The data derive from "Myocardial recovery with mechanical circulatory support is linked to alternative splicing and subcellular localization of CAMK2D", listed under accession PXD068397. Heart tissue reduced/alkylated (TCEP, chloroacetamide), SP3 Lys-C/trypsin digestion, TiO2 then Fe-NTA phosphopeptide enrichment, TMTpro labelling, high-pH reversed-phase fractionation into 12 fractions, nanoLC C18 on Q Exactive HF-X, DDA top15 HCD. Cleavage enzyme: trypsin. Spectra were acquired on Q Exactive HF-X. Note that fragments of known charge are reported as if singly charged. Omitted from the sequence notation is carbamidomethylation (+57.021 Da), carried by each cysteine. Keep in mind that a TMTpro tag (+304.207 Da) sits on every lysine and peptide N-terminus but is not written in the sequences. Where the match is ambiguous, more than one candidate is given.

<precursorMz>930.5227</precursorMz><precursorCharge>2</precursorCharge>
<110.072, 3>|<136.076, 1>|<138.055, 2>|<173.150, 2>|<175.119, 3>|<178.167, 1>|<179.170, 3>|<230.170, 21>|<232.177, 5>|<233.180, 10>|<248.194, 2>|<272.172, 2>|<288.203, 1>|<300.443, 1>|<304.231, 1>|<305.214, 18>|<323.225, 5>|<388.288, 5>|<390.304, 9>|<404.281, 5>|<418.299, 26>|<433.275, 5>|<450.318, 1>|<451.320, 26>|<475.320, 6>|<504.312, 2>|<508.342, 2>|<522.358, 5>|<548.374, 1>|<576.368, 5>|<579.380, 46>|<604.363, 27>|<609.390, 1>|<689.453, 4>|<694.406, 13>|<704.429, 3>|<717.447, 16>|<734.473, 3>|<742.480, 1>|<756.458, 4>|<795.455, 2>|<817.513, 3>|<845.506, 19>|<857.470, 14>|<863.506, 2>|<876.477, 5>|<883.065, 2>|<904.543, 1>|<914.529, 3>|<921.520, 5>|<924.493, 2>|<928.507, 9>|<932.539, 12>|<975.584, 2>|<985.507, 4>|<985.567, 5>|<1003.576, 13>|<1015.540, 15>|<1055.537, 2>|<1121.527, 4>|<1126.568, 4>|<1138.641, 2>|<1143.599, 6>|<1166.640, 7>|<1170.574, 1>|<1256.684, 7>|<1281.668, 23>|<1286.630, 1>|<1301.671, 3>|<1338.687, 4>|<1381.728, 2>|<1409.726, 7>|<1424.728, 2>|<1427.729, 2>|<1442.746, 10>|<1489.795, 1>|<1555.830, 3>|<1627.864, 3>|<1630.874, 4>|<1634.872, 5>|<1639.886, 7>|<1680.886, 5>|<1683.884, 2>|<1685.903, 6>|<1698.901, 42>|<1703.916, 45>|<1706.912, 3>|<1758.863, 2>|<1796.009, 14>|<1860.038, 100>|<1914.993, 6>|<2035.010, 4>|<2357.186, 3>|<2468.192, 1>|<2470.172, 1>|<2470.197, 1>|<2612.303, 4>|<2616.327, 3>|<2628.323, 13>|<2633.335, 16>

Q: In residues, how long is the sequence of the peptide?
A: 12 residues in total.

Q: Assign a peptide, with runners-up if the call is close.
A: LGELQSAYDGAK, 0.99

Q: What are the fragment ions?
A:
- Y immonium, 136.076
- whole tag, 305.214
- a1, 390.304
- b1, 418.299
- y1, 451.320
- b2, 475.320
- y2, 522.358
- a3, 576.368
- y3, 579.380
- b3, 604.363
- a4, 689.453
- y4, 694.406
- b4, 717.447
- a5, 817.513
- b5, 845.506
- y5, 857.470
- a6, 904.543
- b6-H2O, 914.529
- p-H2O++, 921.520
- y6, 928.507
- b6, 932.539
- a7, 975.584
- b7-H2O, 985.567
- b7, 1003.576
- y7, 1015.540
- y8-NH3, 1126.568
- a8, 1138.641
- y8, 1143.599
- b8, 1166.640
- y9, 1256.684
- b9, 1281.668
- b10, 1338.687
- a11, 1381.728
- b11, 1409.726
- y11-H2O, 1424.728
- y11, 1442.746
- p, 1860.038

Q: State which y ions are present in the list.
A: y1, y2, y3, y4, y5, y6, y7, y8, y9 and y11.

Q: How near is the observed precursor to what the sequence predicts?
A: m/z (calc) = 930.5216; error = +1.2 ppm.